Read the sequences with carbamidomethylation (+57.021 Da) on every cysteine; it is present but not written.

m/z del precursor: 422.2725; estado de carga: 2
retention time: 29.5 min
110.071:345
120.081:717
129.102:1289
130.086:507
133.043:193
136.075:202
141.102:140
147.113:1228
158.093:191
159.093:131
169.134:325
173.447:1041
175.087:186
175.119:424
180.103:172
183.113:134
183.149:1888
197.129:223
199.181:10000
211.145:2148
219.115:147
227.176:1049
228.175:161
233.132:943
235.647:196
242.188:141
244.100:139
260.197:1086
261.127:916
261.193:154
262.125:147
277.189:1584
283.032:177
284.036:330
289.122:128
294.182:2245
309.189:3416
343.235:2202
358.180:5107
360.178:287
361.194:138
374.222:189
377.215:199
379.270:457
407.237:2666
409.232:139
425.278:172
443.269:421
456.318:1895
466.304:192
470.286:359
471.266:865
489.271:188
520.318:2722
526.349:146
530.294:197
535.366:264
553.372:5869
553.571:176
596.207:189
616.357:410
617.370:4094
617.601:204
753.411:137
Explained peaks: y1 +K 147.113, y2 +I 260.197, y3 +M(ox) 407.237, y4 +L 520.318, y5 +P 617.370, y5++ 309.189, b2 +LI 227.176, y1-H2O 129.102, y1-NH3 130.086, y2-H2O 242.188, y3-CH4SO 343.235, y4-CH4SO 456.318, y5-CH4SO 553.372, y5-CH4SO++ 277.189, a2 199.181, int(IP-CO) 183.149, int(IP) 211.145, int(LM(ox)-CO) 233.132, int(LM(ox)) 261.127, int(PLM(ox)) 358.180, int(IPLM(ox)) 471.266
Call: LIPLM(ox)IK
Match probability: 95%
Modifications: oxidation on M5 | Formula: C40H74N8O9S | Theoretical neutral mass: 842.5299 Da | Intensity explained: 80% | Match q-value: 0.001 | Order taken from the database: none

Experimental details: Sample organism: Fusobacterium nucleatum subsp. nucleatum ATCC 23726. Sample details: strain: ATCC 23726. Proteolysis: trypsin. Instrument: Orbitrap Fusion; fragmentation: HCD.